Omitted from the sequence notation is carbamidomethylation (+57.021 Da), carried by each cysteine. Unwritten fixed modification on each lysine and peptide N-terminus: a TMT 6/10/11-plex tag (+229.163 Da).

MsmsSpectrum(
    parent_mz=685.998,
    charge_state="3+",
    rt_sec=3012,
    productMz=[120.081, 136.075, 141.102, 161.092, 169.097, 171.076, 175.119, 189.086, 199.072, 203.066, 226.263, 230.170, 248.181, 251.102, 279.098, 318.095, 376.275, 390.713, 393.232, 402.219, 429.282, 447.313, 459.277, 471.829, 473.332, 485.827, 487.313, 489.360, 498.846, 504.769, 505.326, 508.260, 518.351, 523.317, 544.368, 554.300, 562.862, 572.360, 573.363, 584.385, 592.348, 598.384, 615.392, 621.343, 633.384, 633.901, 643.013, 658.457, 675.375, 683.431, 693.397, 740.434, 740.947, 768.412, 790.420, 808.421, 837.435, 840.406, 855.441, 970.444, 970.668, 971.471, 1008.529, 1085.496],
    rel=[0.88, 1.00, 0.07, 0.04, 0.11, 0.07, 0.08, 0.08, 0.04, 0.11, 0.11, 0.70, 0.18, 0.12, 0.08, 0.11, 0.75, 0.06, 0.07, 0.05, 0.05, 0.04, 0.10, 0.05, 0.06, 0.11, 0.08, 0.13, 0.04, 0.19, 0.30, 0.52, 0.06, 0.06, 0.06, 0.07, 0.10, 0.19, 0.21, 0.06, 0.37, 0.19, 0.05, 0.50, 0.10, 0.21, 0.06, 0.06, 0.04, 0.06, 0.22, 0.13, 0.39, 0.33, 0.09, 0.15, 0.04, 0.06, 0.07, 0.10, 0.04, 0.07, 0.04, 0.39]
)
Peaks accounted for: 120.081 [immonium F], 136.075 [immonium Y], 161.092 [internal-TS-CO], 171.076 [internal-TS-H2O], 189.086 [internal-TS], 203.066 [internal-SD], 230.170 [intact tag], 251.102 [internal-DY-CO], 279.098 [internal-DY], 318.095 [internal-SDD], 376.275 [y1], 393.232 [b1], 487.313 [y2-H2O], 508.260 [b2], 592.348 [y3], 621.343 [b3], 693.397 [y4], 768.412 [b4], 790.420 [y5-H2O], 808.421 [y5], 837.435 [b5-H2O], 855.441 [b5], 1085.496 [b7]
Proposed sequence: YDLFSDDYDTSEK (high)
Elemental formula: C86[13C]8H136N16[15N]2O33 | Theoretical neutral mass: 2054.9726 Da | Matched intensity: 62% | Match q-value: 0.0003 | Protein match: Synaptojanin-1 (SYNJ1, O43426) | Residues: 786-798 | Species: Homo sapiens | Residues the ladder does not order: S11-E12

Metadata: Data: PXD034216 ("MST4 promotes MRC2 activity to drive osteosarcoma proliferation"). Sample organism: Homo sapiens. Conditions of this sample: strain: SaOS-2; material: osteosarcoma cells; tmt mix: MST4 overexpression and empty vector control, three replicates each. Digested with trypsin. Data were collected with HCD fragmentation on Orbitrap Fusion.